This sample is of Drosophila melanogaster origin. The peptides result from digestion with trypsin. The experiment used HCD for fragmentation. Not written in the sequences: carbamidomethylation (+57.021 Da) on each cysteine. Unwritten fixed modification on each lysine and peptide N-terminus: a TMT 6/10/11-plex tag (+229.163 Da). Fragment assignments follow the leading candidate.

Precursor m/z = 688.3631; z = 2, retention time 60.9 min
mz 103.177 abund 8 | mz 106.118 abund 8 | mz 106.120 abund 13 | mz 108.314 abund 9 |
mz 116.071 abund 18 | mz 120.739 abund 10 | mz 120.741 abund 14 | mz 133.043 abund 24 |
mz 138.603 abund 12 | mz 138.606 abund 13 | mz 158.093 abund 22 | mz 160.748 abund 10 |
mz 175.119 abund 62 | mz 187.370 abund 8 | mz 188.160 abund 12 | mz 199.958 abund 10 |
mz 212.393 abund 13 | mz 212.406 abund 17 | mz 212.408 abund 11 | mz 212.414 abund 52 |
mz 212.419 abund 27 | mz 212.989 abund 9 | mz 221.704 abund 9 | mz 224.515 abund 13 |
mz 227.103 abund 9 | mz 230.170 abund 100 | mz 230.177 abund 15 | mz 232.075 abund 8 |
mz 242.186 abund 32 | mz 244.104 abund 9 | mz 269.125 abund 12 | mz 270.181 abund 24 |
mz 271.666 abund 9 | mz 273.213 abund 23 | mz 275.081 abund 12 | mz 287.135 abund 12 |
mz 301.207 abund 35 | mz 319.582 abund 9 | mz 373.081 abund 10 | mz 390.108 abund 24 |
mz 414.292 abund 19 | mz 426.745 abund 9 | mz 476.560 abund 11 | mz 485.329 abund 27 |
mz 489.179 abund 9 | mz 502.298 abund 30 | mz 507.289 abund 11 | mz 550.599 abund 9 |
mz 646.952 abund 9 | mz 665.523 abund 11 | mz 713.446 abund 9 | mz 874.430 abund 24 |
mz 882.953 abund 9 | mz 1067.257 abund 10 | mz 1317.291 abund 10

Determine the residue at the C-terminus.
Arginine [R].

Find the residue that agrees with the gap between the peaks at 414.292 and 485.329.
The spacing comes out at 71.037. That corresponds to alanine (A), residue mass 71.037.

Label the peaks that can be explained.
175.119,y1
502.298,y4
301.207,b1
414.292,b2
485.329,b3
874.430,b6
158.093,y1-NH3
287.135,y2-NH3
273.213,a1
390.108,internal-CND
489.179,internal-CNDV
133.043,immonium C(cam)
230.170,tag ion

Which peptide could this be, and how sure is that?
ALACNDVVER, probability 98%